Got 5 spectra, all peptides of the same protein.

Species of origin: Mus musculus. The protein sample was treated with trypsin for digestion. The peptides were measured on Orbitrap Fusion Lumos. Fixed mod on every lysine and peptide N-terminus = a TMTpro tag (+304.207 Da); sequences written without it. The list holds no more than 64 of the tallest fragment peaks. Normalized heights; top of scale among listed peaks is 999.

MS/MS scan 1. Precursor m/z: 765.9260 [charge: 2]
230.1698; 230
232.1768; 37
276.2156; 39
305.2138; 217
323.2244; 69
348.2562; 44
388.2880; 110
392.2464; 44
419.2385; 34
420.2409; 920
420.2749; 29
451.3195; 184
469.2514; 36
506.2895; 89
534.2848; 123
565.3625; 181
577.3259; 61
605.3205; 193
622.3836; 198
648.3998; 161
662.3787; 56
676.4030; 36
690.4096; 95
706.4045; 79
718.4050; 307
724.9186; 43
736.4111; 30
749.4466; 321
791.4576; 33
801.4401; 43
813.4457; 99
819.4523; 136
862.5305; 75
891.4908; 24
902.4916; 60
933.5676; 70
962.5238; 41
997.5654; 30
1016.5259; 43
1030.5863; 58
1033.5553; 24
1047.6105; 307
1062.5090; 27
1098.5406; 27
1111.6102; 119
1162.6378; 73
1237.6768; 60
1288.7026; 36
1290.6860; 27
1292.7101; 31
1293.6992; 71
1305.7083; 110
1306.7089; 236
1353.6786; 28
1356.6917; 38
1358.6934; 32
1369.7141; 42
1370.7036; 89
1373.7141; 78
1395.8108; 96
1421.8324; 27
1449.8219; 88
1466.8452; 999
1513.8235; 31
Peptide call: N(+0.98)NAITM(+15.99)NK
ID confidence: high
Other candidates: nothing close
Fragment assignments:
451.3195: y1
565.3625: y2
813.4457: y4
997.5654: y6
1111.6102: y7
420.2409: b1
534.2848: b2
605.3205: b3
718.4050: b4
819.4523: b5
648.3998: y3-CH4SO
749.4466: y4-CH4SO
862.5305: y5-CH4SO
933.5676: y6-CH4SO
1047.6105: y7-CH4SO
801.4401: b5-H2O
902.4916: b6-CH4SO
1016.5259: b7-CH4SO
392.2464: a1
506.2895: a2
577.3259: a3
690.4096: a4
791.4576: a5
305.2138: whole tag

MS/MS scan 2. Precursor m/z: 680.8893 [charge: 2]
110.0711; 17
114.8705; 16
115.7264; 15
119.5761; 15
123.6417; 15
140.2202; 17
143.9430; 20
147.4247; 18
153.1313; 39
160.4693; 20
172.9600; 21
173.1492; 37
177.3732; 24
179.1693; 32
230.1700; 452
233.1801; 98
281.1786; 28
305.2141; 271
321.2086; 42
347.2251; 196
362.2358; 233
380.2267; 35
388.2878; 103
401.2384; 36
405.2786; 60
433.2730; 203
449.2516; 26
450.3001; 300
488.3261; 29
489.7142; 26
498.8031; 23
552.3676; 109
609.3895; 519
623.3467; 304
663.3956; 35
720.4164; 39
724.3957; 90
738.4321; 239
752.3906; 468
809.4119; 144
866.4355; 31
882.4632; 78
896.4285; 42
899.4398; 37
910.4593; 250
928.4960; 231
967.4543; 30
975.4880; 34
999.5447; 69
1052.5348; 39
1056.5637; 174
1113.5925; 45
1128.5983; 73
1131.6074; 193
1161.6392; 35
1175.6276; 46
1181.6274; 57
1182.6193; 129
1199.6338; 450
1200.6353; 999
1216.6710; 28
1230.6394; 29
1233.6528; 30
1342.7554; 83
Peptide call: GAW(+3.99)EGTK
ID confidence: fairly high
Other candidates: nothing close
Fragment assignments:
552.3676: y2
609.3895: y3
738.4321: y4
999.5447: y6
362.2358: b1
433.2730: b2
623.3467: b3
752.3906: b4
809.4119: b5
910.4593: b6
720.4164: y4-H2O
405.2786: a2
724.3957: a4
882.4632: a6
305.2141: whole tag

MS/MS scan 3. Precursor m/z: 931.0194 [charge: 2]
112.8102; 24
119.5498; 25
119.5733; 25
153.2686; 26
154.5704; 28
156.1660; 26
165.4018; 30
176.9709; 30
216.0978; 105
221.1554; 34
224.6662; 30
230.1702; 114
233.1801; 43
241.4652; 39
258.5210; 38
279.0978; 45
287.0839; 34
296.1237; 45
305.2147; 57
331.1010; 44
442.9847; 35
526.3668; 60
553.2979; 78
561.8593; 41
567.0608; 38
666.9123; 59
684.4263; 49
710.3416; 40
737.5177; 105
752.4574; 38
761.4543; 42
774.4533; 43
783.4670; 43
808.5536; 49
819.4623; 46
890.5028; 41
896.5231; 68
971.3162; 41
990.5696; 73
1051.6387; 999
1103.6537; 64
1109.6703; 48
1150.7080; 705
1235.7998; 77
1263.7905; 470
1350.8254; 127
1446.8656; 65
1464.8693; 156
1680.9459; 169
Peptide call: KAQDVISNTNY
ID confidence: high
Other candidates: nothing close
Fragment assignments:
296.1237: y2
737.5177: b1
808.5536: b2
1051.6387: b4
1150.7080: b5
1263.7905: b6
1350.8254: b7
1464.8693: b8
783.4670: b9++
279.0978: y2-NH3
666.9123: b7-H2O++
1446.8656: b8-H2O
774.4533: b9-H2O++
1235.7998: a6
216.0978: internal NT
305.2147: whole tag

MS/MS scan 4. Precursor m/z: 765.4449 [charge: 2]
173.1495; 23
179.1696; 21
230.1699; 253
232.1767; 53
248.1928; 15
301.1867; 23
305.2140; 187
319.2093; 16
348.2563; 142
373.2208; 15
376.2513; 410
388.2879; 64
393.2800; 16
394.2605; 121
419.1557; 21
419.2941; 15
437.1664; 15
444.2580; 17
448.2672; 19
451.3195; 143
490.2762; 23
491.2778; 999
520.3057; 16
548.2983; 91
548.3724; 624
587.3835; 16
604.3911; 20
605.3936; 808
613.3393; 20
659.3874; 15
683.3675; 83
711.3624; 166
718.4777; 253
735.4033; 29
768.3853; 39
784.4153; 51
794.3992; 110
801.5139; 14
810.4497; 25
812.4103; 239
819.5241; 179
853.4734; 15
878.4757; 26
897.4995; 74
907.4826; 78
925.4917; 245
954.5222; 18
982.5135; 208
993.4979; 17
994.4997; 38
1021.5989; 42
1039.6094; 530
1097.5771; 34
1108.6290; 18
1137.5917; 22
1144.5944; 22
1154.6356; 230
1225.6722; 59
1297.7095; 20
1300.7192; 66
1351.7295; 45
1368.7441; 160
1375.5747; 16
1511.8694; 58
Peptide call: AN(+0.98)GYTLGPK
ID confidence: high
Other candidates: nothing close
Fragment assignments:
451.3195: y1
548.3724: y2
605.3936: y3
718.4777: y4
819.5241: y5
1039.6094: y7
520.3057: y7++
1154.6356: y8
376.2513: b1
491.2778: b2
548.2983: b3
711.3624: b4
812.4103: b5
925.4917: b6
982.5135: b7
587.3835: y3-H2O
801.5139: y5-H2O
1021.5989: y7-H2O
794.3992: b5-H2O
907.4826: b6-H2O
348.2563: a1
683.3675: a4
784.4153: a5
897.4995: a6
954.5222: a7
437.1664: internal N(+0.98)GYT
305.2140: whole tag

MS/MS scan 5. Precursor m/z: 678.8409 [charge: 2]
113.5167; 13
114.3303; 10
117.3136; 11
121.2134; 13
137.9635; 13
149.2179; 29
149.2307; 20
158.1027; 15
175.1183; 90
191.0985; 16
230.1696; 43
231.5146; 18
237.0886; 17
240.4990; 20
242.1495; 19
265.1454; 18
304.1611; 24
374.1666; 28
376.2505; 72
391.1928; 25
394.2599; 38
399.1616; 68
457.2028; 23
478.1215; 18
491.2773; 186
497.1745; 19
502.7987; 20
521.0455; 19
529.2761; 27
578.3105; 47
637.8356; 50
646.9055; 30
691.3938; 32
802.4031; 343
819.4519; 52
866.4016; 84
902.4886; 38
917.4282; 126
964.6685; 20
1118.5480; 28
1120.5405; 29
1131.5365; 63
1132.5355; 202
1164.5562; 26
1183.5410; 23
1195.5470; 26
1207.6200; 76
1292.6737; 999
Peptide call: AN(+0.98)SLQM(+15.99)SER
ID confidence: high
Other candidates: nothing close
Fragment assignments:
175.1183: y1
304.1611: y2
391.1928: y3
866.4016: y7
376.2505: b1
491.2773: b2
578.3105: b3
691.3938: b4
819.4519: b5
374.1666: y3-NH3
802.4031: y7-CH4SO
917.4282: y8-CH4SO
902.4886: b6-CH4SO
1164.5562: b8-H2O

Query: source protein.
Nebulin (Neb, A0A571BF58).